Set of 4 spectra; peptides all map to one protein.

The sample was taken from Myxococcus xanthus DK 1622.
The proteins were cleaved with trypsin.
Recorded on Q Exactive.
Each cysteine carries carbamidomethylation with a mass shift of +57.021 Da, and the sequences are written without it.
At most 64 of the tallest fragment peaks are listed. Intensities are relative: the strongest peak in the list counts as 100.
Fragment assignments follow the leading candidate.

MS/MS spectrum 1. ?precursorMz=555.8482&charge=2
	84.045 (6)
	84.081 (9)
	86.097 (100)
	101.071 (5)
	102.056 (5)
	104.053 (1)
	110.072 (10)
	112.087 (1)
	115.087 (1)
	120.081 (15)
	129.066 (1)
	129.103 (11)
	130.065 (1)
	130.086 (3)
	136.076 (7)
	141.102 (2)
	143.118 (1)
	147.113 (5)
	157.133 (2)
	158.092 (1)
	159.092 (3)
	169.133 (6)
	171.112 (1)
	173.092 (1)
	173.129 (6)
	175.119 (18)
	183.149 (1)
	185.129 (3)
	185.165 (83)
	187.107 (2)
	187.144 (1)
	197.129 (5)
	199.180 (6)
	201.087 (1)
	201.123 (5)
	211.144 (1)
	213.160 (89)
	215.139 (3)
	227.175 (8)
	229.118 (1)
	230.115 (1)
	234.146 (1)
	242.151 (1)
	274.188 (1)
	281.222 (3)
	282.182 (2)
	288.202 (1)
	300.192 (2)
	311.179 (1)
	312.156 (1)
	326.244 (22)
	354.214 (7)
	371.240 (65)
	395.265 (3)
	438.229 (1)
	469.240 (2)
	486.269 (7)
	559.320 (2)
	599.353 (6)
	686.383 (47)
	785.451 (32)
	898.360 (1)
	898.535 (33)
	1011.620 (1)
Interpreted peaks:
| m/z | ion |
|---|---|
| 86.10 | imm(L/I) |
| 112.09 | imm(R-17) |
| 158.09 | y1-17 |
| 169.13 | int PV-28 |
| 173.13 | int SL-28 |
| 175.12 | y1 |
| 185.17 | a2 |
| 187.11 | int VS |
| 197.13 | int PV |
| 199.18 | int LL-28 |
| 201.12 | int SL |
| 213.16 | b2 |
| 227.18 | int LL |
| 229.12 | int LD |
| 274.19 | y2 |
| 282.18 | int LVS-18 |
| 300.19 | int LVS |
| 312.16 | int DPV |
| 326.24 | b3 |
| 354.21 | y3-17 |
| 371.24 | y3 |
| 469.24 | y4-17 |
| 486.27 | y4 |
| 599.35 | y5 |
| 686.38 | y6 |
| 785.45 | y7 |
| 898.54 | y8 |
| 1011.62 | y9 |
Rank 1: VLLVSLDPVR, very strong, 99%

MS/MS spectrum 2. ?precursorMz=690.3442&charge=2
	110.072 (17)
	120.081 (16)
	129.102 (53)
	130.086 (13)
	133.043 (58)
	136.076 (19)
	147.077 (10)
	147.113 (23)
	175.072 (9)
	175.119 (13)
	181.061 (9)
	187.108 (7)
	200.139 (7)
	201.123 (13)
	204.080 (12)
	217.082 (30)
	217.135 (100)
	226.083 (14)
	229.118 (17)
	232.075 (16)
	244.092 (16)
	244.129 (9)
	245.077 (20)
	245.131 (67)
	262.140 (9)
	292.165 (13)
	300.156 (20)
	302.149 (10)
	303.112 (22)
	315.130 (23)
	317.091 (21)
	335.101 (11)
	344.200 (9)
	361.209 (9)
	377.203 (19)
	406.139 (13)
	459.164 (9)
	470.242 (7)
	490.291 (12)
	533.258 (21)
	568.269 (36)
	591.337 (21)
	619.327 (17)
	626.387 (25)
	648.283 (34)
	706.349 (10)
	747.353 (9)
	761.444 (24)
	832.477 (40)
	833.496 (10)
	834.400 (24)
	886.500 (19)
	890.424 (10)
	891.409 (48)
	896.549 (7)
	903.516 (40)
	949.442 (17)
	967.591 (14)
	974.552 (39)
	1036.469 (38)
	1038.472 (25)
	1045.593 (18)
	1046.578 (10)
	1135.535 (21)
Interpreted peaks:
| m/z | ion |
|---|---|
| 129.10 | y1-18 |
| 130.09 | y1-17 |
| 133.04 | imm(C(cam)) |
| 147.08 | a2 |
| 147.11 | y1 |
| 175.07 | b2 |
| 303.11 | int CAA |
| 317.09 | b3-18 |
| 335.10 | b3 |
| 377.20 | y3 |
| 406.14 | b4 |
| 459.16 | b5-18 |
| 490.29 | y4 |
| 591.34 | y5 |
| 761.44 | y7 |
| 832.48 | y8 |
| 886.50 | y9-17 |
| 903.52 | y9 |
| 974.55 | y10 |
| 1045.59 | y11 |
Rank 1: SSCAAAAAVTLTEK, very strong, 99%

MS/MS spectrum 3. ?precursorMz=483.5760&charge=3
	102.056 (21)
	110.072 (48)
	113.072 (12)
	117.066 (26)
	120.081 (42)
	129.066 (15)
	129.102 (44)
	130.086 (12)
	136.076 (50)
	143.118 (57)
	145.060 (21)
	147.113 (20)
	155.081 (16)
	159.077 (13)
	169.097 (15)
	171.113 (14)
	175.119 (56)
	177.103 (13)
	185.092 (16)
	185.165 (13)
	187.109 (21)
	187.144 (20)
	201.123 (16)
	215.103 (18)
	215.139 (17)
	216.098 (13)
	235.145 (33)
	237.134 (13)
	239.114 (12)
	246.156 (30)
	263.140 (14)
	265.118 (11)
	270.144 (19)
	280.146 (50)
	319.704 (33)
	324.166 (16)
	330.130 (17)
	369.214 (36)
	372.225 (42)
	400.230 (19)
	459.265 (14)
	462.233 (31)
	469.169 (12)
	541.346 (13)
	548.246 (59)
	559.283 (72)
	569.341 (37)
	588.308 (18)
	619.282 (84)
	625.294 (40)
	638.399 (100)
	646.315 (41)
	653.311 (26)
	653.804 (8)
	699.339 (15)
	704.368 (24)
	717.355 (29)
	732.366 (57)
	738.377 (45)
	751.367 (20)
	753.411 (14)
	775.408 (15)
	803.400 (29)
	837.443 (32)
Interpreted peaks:
| m/z | ion |
|---|---|
| 102.06 | imm(E) |
| 120.08 | imm(F) |
| 175.12 | y1 |
| 246.16 | y2 |
| 280.15 | y5^2 |
| 369.21 | int LASP |
| 462.23 | y4 |
| 548.25 | b4 |
| 559.28 | y5 |
| 619.28 | b5 |
| 646.32 | y6 |
| 699.34 | y7-18 |
| 704.37 | a6 |
| 717.36 | y7 |
| 732.37 | b6 |
| 775.41 | a7 |
| 803.40 | b7 |
Rank 1: RFEDALASPSEAR, very strong, 99%

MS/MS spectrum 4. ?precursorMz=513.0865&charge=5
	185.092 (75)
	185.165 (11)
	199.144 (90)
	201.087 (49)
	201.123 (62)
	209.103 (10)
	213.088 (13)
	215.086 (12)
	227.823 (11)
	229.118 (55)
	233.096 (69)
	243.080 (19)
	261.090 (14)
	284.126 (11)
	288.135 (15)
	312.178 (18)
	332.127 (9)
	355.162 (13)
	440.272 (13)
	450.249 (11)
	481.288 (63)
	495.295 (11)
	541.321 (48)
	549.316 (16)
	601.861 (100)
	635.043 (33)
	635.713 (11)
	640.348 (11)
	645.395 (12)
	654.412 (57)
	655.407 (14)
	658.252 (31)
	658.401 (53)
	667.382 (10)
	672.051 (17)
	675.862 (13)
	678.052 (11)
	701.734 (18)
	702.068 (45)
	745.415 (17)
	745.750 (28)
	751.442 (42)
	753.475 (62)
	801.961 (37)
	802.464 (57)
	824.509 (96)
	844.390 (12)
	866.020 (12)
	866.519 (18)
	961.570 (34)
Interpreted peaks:
| m/z | ion |
|---|---|
| 199.14 | b2 |
| 201.09 | int AE |
| 201.12 | int VE-28 |
| 209.10 | int HA |
| 229.12 | int VE |
| 233.10 | int EM-28 |
| 243.08 | int EM-18 |
| 261.09 | int EM |
| 288.14 | int TW |
| 312.18 | y2 |
| 332.13 | int EMA |
| 440.27 | y3 |
| 481.29 | y8^2 |
| 541.32 | y4 |
| 601.86 | y11^2 |
| 635.04 | y17^3 |
| 654.41 | y5 |
| 658.40 | y12^2 |
| 678.05 | y18^3 |
| 701.73 | y19^3 |
| 745.42 | y20^3 |
| 745.75 | y20^3 iso1 |
| 751.44 | y13^2 |
| 753.48 | y6 |
| 801.96 | y14^2 |
| 802.46 | y14^2 iso1 |
| 824.51 | y7 |
| 866.02 | y15^2 |
| 866.52 | y15^2 iso1 |
| 961.57 | y8 |
Rank 1: VVEMAETAKTWLGALHAVLTKHR, very strong, 99%

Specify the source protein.
arsenite-transporting ATPase (MXAN_4041, Q1D553).

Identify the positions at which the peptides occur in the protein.
VLLVSLDPVR (38-47), SSCAAAAAVTLTEK (360-373), VVEMAETAKTWLGALHAVLTKHR (497-519), RFEDALASPSEAR (539-551).

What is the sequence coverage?
Coverage = 60/655 residues = 9%.